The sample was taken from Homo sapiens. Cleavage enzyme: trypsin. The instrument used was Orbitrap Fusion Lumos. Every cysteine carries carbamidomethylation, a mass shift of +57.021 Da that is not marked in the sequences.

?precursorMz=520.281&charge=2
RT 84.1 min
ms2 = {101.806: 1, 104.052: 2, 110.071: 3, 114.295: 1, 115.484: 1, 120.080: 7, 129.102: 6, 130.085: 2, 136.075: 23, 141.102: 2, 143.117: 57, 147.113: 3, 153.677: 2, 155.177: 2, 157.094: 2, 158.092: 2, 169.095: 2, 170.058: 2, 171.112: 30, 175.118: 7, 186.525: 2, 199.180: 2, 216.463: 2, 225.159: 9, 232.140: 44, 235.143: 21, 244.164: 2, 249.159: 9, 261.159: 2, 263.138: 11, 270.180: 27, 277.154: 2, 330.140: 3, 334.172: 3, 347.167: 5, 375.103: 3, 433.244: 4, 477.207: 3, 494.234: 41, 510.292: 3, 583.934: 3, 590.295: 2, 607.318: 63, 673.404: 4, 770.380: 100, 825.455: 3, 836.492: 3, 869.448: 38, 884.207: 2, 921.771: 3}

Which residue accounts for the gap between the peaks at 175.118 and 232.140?
The observed gap, 57.022, agrees with the residue mass of glycine (G), 57.021.

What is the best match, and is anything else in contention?
1. GIVYIFN(deam)GR, probability 99%

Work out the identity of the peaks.
175.118 y(1), 232.140 y(2), 347.167 y(3), 494.234 y(4), 607.318 y(5), 770.380 y(6), 869.448 y(7), 171.112 b(2), 270.180 b(3), 433.244 b(4), 158.092 y(1)-NH3, 330.140 y(3)-NH3, 477.207 y(4)-NH3, 590.295 y(5)-NH3, 143.117 a(2), 235.143 internal VY-CO, 249.159 internal YI-CO, 261.159 internal IF, 263.138 internal VY, 277.154 internal YI, 120.080 immonium F, 136.075 immonium Y

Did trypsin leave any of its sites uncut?
None present.

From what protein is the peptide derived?
Integrin alpha-V (ITGAV, P06756), residues 401 to 409.

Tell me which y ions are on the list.
y1, y2, y3, y4, y5, y6 and y7.

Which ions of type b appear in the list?
b2, b3 and b4.